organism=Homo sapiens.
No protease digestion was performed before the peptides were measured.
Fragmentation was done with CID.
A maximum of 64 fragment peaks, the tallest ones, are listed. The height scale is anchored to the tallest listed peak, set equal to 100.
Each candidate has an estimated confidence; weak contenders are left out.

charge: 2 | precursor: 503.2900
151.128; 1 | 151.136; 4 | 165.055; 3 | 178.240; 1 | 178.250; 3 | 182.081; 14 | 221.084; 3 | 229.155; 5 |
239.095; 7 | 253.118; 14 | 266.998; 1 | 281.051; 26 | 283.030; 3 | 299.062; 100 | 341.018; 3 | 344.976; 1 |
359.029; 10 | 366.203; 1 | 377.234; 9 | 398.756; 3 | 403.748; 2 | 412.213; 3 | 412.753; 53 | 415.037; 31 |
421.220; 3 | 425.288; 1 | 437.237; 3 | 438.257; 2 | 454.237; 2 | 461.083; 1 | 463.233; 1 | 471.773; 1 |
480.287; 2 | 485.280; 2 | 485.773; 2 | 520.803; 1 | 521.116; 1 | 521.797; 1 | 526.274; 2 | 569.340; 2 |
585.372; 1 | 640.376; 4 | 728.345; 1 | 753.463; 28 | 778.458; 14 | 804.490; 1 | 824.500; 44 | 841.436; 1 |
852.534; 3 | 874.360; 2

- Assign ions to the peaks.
  182.081 = y1, 253.118 = y2, 366.203 = y3, 377.234 = b7++, 403.748 = b8-H2O++, 412.753 = b8++, 437.237 = y4, 569.340 = b5, 640.376 = b6, 753.463 = b7, 824.500 = b8

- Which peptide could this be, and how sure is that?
  RLAEVALAY (confidence 99%)